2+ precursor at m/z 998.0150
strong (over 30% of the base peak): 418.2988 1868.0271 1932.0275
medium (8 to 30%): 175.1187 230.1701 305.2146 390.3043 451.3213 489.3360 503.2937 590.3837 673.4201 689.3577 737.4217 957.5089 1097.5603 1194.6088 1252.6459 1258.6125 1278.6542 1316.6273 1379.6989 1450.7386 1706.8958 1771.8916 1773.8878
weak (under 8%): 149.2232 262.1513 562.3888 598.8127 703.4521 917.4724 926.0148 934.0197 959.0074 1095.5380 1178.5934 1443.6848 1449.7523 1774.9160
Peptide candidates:
1. [TMTpro]-LATM[Oxidation]PPM[Oxidation]VEGEGLASR [near certain]
Mods: a TMTpro tag on the N-terminus, oxidation on M4 and oxidation on M7 | Precursor mass error: +0.9 ppm | Share of listed intensity explained: 45% | Bonds covered: 9 of 15 | From protein: Ankyrin-2 (Ank2, Q8C8R3) | Protein positions: 1014-1029 | Protein's organism: Mus musculus | Residues whose order the peaks leave open: P5-M7, V8-E9, G10-E11, G12-A14
Matched peaks: y1 +R at 175.12, y2 +S at 262.15, y5 +GLA at 503.29, y7 +GE at 689.36, y9 +VE at 917.47, y12 +PPM[Oxidation] at 1258.61, b1 +[TMTpro]-L at 418.30, b2 +A at 489.34, b3 +T at 590.38, b4 +M[Oxidation] at 737.42, y11-64 at 1097.56, y12-64 at 1194.61, b4-64 at 673.42, a1 at 390.30, a3 at 562.39, whole tag at 305.21

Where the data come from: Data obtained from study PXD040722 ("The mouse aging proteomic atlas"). The analysed material came from Mus musculus. The proteins had been digested by trypsin. Acquired on Orbitrap Fusion Lumos.